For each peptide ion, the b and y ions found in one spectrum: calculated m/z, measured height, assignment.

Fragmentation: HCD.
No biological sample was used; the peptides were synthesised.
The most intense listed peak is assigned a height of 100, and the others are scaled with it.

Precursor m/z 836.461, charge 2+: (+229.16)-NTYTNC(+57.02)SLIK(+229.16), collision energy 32
344.213 ... 40 "b1"
376.276 ... 100 "y1"
445.261 ... 38 "b2"
489.360 ... 33 "y2"
602.444 ... 16 "y3"
608.324 ... 26 "b3"
689.476 ... 20 "y4"
709.372 ... 20 "b4"
823.415 ... 19 "b5"
849.507 ... 20 "y5"
963.549 ... 24 "y6"
983.445 ... 14 "b6"
1064.597 ... 33 "y7"
1070.477 ... 31 "b7"
1183.562 ... 41 "b8"
1227.661 ... 23 "y8"
1296.646 ... 33 "b9"
1328.708 ... 19 "y9"

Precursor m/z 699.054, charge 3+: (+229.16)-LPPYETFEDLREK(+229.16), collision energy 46
253.163 ... 17 "y2 2+"
343.254 ... 100 "b1"
376.276 ... 36 "y1"
387.755 ... 83 "y4 2+"
440.307 ... 8 "b2"
445.269 ... 5 "y5 2+"
505.318 ... 29 "y2"
583.324 ... 2 "y7 2+"
633.848 ... 7 "y8 2+"
661.419 ... 3 "y3"
698.370 ... 4 "y9 2+"
700.423 ... 6 "b4"
774.503 ... 26 "y4"
779.901 ... 5 "y10 2+"
828.428 ... 13 "y11 2+"
876.954 ... 4 "y12 2+"
889.530 ... 3 "y5"
930.513 ... 1 "b6"
1018.573 ... 2 "y6"
1165.641 ... 2 "y7"
1266.689 ... 3 "y8"

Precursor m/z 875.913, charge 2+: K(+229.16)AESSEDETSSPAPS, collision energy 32
203.103 ... 100 "y2"
274.140 ... 4 "y3"
371.193 ... 19 "y4"
429.302 ... 3 "b2"
458.225 ... 6 "y5"
488.743 ... 4 "b7 2+"
553.264 ... 6 "b8 2+"
558.345 ... 5 "b3"
603.788 ... 5 "b9 2+"
645.377 ... 3 "b4"
732.409 ... 2 "b5"
861.452 ... 7 "b6"
976.478 ... 11 "b7"
1105.521 ... 8 "b8"
1206.569 ... 8 "b9"
1293.601 ... 6 "b10"
1380.633 ... 13 "b11"
1548.723 ... 6 "b13"

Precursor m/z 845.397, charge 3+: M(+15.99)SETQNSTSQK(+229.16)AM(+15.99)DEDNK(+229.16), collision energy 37
235.075 ... 86 "b2"
364.117 ... 62 "b3"
376.276 ... 32 "y1"
465.165 ... 18 "b4"
490.319 ... 100 "y2"
605.346 ... 30 "y3"
712.876 ... 29 "y8 2+"
734.388 ... 58 "y4"
776.906 ... 16 "y9 2+"
820.422 ... 38 "y10 2+"
849.415 ... 37 "y5"
870.946 ... 21 "y11 2+"
914.462 ... 45 "y12 2+"
971.483 ... 43 "y13 2+"
996.451 ... 12 "y6"
1035.512 ... 25 "y14 2+"
1067.488 ... 24 "y7"
1086.036 ... 24 "y15 2+"

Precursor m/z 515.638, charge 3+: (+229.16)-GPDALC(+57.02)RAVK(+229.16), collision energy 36
287.192 ... 8 "b1"
351.745 ... 4 "y4 2+"
376.276 ... 30 "y1"
431.760 ... 2 "y5 2+"
475.344 ... 19 "y2"
488.302 ... 2 "y6 2+"
499.271 ... 66 "b3"
500.266 ... 28 "b7 2+"
523.821 ... 100 "y7 2+"
535.784 ... 3 "b8 2+"
546.381 ... 32 "y3"
570.308 ... 33 "b4"
581.334 ... 2 "y8 2+"
585.319 ... 5 "b9 2+"
629.861 ... 11 "y9 2+"
683.393 ... 26 "b5"
843.423 ... 5 "b6"

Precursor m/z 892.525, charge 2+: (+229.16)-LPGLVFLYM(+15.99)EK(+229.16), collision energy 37
343.254 ... 100 "b1"
376.276 ... 21 "y1"
440.307 ... 3 "b2"
497.328 ... 8 "b3"
505.318 ... 14 "y2"
610.413 ... 20 "b4"
652.354 ... 6 "y3"
709.481 ... 18 "b5"
721.402 ... 3 "y10 2+"
815.417 ... 8 "y4"
856.549 ... 14 "b6"
928.501 ... 4 "y5"
969.633 ... 13 "b7"
1075.570 ... 7 "y6"
1132.697 ... 6 "b8"
1174.638 ... 2 "y7"
1441.796 ... 11 "y10"